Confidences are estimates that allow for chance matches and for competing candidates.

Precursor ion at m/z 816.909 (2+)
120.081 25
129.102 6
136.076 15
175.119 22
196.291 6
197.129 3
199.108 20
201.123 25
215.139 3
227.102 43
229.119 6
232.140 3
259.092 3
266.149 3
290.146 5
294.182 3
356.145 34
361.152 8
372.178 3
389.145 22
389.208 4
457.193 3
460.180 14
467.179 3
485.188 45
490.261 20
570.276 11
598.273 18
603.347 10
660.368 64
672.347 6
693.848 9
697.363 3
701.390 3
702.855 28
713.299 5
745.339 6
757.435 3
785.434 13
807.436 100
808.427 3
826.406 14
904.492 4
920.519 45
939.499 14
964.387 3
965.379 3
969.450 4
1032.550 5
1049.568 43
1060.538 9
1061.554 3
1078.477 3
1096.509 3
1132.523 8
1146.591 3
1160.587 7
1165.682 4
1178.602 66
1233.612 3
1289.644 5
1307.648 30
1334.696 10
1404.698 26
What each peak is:
- y(1), 175.12
- y(2), 290.15
- y(4), 490.26
- y(5), 603.35
- y(6), 660.37
- y(7), 807.44
- y(8), 920.52
- y(9), 1049.57
- y(10), 1178.60
- y(11), 1307.65
- y(12), 1404.70
- y(12)^2, 702.86
- b(2), 229.12
- b(6), 713.30
- y(10)-H2O, 1160.59
- y(11)-H2O, 1289.64
- y(12)-H2O^2, 693.85
- a(2), 201.12
- int. LT-H2O, 197.13
- int. PE-CO, 199.11
- int. LT, 215.14
- int. PE, 227.10
- int. EE, 259.09
- int. PEE, 356.15
- int. EEI, 372.18
- int. PEEE, 485.19
- int. PEEEI, 598.27
- int. PEEEIF, 745.34
- imm(F), 120.08
Ranking:
1. DLPEEEIFGLTVDR, very high
Chemical formula: C72H113N17O26; Share of listed intensity explained: 76%; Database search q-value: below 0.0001; From protein: Vacuolar protein sorting-associated protein 8 central domain-containing protein (SMACR_05807, A0A8S8ZKA2); Species: Sordaria macrospora; Neutral mass: 1631.803 Da

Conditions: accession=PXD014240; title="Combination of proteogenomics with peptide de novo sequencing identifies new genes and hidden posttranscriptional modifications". Source organism: Sordaria macrospora. Sample details: strain: R19027 (wild type); genotype: wild type; genome: PRJNA391581; material: mycelium; time: 7 days; medium: BMM liquid medium; method: trypsin digestion, pH 8. Cleavage enzyme: trypsin.